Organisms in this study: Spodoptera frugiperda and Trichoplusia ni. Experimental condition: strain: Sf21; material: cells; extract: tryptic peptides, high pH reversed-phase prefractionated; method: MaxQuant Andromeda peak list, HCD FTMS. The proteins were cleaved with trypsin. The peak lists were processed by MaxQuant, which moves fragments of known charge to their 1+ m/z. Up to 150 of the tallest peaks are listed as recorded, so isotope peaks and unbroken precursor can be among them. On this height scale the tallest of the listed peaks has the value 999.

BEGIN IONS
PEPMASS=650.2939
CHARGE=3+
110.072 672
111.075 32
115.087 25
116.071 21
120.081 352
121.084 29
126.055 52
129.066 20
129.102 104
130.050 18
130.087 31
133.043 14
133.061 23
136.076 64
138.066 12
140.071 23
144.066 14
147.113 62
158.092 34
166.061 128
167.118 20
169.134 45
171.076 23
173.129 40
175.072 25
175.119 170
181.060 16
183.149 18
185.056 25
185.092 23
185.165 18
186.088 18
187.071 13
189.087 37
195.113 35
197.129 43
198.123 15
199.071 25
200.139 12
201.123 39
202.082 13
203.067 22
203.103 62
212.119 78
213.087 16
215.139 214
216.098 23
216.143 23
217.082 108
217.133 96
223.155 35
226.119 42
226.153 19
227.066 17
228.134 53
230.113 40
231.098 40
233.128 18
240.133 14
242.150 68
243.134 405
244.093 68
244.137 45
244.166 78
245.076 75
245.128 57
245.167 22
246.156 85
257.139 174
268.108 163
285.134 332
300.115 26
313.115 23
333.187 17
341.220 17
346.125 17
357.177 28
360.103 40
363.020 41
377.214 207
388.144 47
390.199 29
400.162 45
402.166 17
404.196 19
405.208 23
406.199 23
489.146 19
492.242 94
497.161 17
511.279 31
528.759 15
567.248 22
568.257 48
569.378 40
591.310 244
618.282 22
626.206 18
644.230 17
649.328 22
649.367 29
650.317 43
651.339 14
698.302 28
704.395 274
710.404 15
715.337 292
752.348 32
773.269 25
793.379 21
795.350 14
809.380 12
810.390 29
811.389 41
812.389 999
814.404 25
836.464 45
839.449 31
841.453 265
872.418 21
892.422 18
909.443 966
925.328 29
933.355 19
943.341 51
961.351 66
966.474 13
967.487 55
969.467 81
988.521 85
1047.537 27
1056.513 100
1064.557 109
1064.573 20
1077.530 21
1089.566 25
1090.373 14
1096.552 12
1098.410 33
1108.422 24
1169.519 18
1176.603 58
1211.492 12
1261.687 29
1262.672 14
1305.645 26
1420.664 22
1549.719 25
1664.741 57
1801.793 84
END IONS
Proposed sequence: FHDEDESTFHLVDTTR
Confidence in the match: confident, 99%
Competing matches: n/a
Mods: none; Molecular formula: C84H121N23O31; Calculated monoisotopic mass: 1947.8599 Da; Matched intensity: 34%; Bonds covered: 14 of 15; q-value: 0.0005
Peak identities: 175.12: y1 +R, 377.21: y3 +TT, 492.24: y4 +D, 591.31: y5 +V, 704.40: y6 +L, 841.45: y7 +H, 988.52: y8 +F, 1089.57: y9 +T, 1176.60: y10 +S, 1305.65: y11 +E, 1420.66: y12 +D, 1549.72: y13 +E, 1664.74: y14 +D, 1801.79: y15 +H, 285.13: b2 +FH, 400.16: b3 +D, 644.23: b5 +ED, 773.27: b6 +E, 961.35: b8 +ST, 1108.42: b9 +F, 158.09: y1-NH3, 943.34: b8-H2O, 257.14: a2, 933.36: a8, 360.10: internal-DED, 489.15: internal-DEDE, 497.16: internal-HDED, 110.07: immonium H, 120.08: immonium F, 111.08: immonium H iso1, 121.08: immonium F iso1